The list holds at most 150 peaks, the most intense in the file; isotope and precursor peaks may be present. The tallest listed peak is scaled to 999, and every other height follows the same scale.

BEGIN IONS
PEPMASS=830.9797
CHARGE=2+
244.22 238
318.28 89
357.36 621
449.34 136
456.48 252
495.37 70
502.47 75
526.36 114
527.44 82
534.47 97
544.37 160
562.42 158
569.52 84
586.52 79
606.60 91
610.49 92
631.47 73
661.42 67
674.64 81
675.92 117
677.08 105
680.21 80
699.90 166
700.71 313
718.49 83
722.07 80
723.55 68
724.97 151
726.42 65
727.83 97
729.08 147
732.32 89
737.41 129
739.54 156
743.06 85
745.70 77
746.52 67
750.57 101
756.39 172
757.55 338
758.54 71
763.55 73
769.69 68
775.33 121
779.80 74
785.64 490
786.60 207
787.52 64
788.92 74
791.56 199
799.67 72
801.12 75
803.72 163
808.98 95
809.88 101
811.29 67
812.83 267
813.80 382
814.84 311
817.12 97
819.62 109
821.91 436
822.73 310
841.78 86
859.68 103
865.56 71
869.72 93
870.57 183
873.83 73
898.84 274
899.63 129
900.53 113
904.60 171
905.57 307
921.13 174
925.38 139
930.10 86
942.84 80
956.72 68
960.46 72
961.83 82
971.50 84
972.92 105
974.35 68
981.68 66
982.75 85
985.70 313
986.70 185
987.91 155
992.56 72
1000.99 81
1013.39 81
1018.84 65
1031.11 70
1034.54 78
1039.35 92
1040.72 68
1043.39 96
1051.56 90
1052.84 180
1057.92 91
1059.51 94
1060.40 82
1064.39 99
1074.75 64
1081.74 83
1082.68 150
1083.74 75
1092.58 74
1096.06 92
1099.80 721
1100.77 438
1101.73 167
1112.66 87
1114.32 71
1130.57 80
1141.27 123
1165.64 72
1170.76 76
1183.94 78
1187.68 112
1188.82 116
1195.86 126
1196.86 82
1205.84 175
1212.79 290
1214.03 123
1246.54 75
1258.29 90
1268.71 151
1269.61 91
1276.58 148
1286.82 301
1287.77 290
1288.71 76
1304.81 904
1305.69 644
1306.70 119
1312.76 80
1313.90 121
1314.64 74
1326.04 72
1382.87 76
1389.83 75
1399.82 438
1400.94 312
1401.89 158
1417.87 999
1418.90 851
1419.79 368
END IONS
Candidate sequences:
1. STFLLNSIDTLVLPK: confident, 99%
Modified residues: none
Calculated mass: 1659.9447 Da
Intensity explained: 39%
Bonds covered: 10 of 14
Order not shown by the fragments: S1-F3, D9-T10, P14-K15
Fragment matches: 1417.87 -> b13 | 1304.81 -> b12 | 1418.90 -> b13 isotope | 1099.80 -> y10 | 1305.69 -> b12 isotope | 357.36 -> y3 | 785.64 -> y7 | 1100.77 -> y10 isotope | 821.91 -> p-H2O++ | 985.70 -> y9 | 1286.82 -> b12-H2O | 1212.79 -> y11 | 456.48 -> y4 | 244.22 -> y2 | 786.60 -> y7 isotope | 986.70 -> y9 isotope | 544.37 -> b5-H2O | 562.42 -> b5 | 1082.68 -> y10-NH3 | 449.34 -> b4 | 1187.68 -> b11-H2O | 534.47 -> a5 | 318.28 -> b3-H2O | 569.52 -> y5 | 1081.74 -> y10-H2O | 1083.74 -> y10-NH3 isotope | 1092.58 -> b10 | 763.55 -> b7 | 1326.04 -> y12 | 1074.75 -> b10-H2O

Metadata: Species listed for the study: Bathymodiolus thermophilus and Bathymodiolus azoricus. Conditions of this sample: material: gill tissue. For digestion, trypsin was used. Fragments were measured at unit resolution, so match them within 0.5 m/z.